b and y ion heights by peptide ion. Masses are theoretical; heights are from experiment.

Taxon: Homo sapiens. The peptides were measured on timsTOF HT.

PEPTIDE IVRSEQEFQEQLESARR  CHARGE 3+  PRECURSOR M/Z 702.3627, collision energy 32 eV
- [369.261, 53.2] "b3"
- [402.257, 67.5] "y3"
- [430.241, 79.3] "y7 2+"
- [489.289, 24.6] "y4"
- [558.791, 74.6] "y9 2+"
- [585.336, 75.4] "b5"
- [618.332, 27.0] "y5"
- [623.807, 79.3] "b10 2+"
- [632.326, 56.3] "y10 2+"
- [687.836, 100.0] "b11 2+"
- [713.394, 58.7] "b6"
- [731.416, 38.1] "y6"
- [760.876, 75.4] "y12 2+"
- [842.437, 41.3] "b7"
- [868.914, 84.1] "y14 2+"
- [965.984, 65.9] "b16 2+"
- [988.517, 21.4] "y8"
- [989.505, 36.5] "b8"
- [1117.564, 44.4] "b9"

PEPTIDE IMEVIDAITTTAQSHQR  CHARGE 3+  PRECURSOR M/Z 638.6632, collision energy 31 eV
- [245.132, 100.0] "b2"
- [515.257, 58.2] "y9 2+"
- [586.327, 25.3] "b5"
- [655.327, 53.4] "y5"
- [664.831, 68.5] "y12 2+"
- [827.412, 60.3] "y7"
- [928.460, 38.4] "y8"
- [1029.507, 92.5] "y9"
- [1142.591, 56.8] "y10"

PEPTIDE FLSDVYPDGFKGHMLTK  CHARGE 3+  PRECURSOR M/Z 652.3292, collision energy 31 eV
- [348.192, 100.0] "b3"
- [361.245, 62.5] "y3"
- [615.819, 46.5] "y11 2+"
- [686.365, 29.0] "y6"
- [697.350, 32.5] "y12 2+"
- [725.350, 60.5] "b6"
- [804.398, 38.5] "y14 2+"
- [847.914, 27.0] "y15 2+"
- [1018.550, 43.5] "y9"
- [1230.630, 33.0] "y11"

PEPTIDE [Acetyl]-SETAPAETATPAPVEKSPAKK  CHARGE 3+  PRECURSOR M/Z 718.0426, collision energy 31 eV
- [259.092, 9.3] "b2"
- [360.140, 43.9] "b3"
- [431.177, 16.3] "b4"
- [443.298, 10.8] "y4"
- [492.298, 14.1] "y9 2+"
- [528.230, 3.3] "b5"
- [530.330, 12.1] "y5"
- [576.343, 12.6] "y11 2+"
- [599.267, 6.6] "b6"
- [626.867, 10.4] "y12 2+"
- [658.425, 6.7] "y6"
- [662.385, 14.3] "y13 2+"
- [712.909, 10.0] "y14 2+"
- [728.310, 13.8] "b7"
- [777.430, 10.1] "y15 2+"
- [787.467, 13.4] "y7"
- [812.949, 19.3] "y16 2+"
- [829.357, 4.3] "b8"
- [861.475, 100.0] "y17 2+"
- [886.536, 7.0] "y8"
- [896.994, 21.2] "y18 2+"
- [947.518, 12.0] "y19 2+"
- [983.588, 6.3] "y9"
- [1012.039, 10.0] "y20 2+"
- [1151.678, 11.5] "y11"
- [1323.763, 3.7] "y13"

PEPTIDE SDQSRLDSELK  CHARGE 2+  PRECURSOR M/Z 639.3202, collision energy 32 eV
- [260.197, 77.9] "y2"
- [476.271, 37.5] "y4"
- [574.258, 27.2] "b5"
- [687.342, 50.0] "b6"
- [802.369, 23.5] "b7"
- [860.484, 62.5] "y7"
- [889.401, 100.0] "b8"
- [947.516, 80.9] "y8"
- [1018.444, 31.6] "b9"
- [1075.574, 25.7] "y9"
- [1131.528, 71.3] "b10"

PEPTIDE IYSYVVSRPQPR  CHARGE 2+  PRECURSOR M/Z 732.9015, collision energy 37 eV
- [277.155, 100.0] "b2"
- [497.283, 86.3] "y4"
- [626.318, 26.1] "b5"
- [968.520, 36.0] "b8"
- [1101.616, 44.1] "y9"

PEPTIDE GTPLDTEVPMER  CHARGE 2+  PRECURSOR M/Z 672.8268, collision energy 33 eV
- [256.129, 15.3] "b3"
- [304.162, 5.3] "y2"
- [369.213, 9.1] "b4"
- [435.202, 6.4] "y3"
- [484.240, 11.6] "b5"
- [532.255, 100.0] "y4"
- [585.288, 24.5] "b6"
- [631.323, 78.0] "y5"
- [714.330, 7.8] "b7"
- [760.366, 45.8] "y6"
- [813.399, 4.4] "b8"
- [861.413, 43.6] "y7"
- [910.452, 2.3] "b9"
- [976.440, 82.4] "y8"
- [1089.525, 27.9] "y9"
- [1170.535, 2.3] "b11"
- [1186.577, 20.6] "y10"

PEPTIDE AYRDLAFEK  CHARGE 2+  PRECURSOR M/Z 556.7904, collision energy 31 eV
- [494.261, 46.1] "y4"
- [506.236, 100.0] "b4"
- [607.345, 67.2] "y5"
- [690.357, 82.0] "b6"
- [722.372, 43.8] "y6"
- [837.425, 42.2] "b7"
- [966.468, 82.8] "b8"

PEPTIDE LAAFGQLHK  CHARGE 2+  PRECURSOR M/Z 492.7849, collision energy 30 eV
- [284.172, 48.6] "y2"
- [460.255, 22.4] "b5"
- [582.336, 43.9] "y5"
- [588.314, 41.1] "b6"
- [729.404, 21.0] "y6"
- [800.441, 100.0] "y7"
- [871.478, 38.8] "y8"

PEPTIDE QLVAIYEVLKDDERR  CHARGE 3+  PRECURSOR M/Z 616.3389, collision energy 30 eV
- [242.150, 20.6] "b2"
- [460.263, 52.9] "y3"
- [515.786, 43.2] "y8 2+"
- [525.340, 68.4] "b5"
- [580.307, 58.7] "y9 2+"
- [661.839, 63.2] "y10 2+"
- [718.381, 48.4] "y11 2+"
- [753.899, 100.0] "y12 2+"
- [803.433, 96.8] "y13 2+"
- [859.975, 51.0] "y14 2+"
- [931.496, 25.8] "y7"

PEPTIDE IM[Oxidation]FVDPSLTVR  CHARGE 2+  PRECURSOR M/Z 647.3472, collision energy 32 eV
- [375.235, 70.7] "y3"
- [408.195, 61.1] "b3"
- [507.264, 19.1] "b4"
- [622.291, 29.9] "b5"
- [672.404, 100.0] "y6"
- [787.431, 33.8] "y7"
- [886.499, 49.7] "y8"
- [1033.568, 65.0] "y9"
- [1180.603, 19.1] "y10"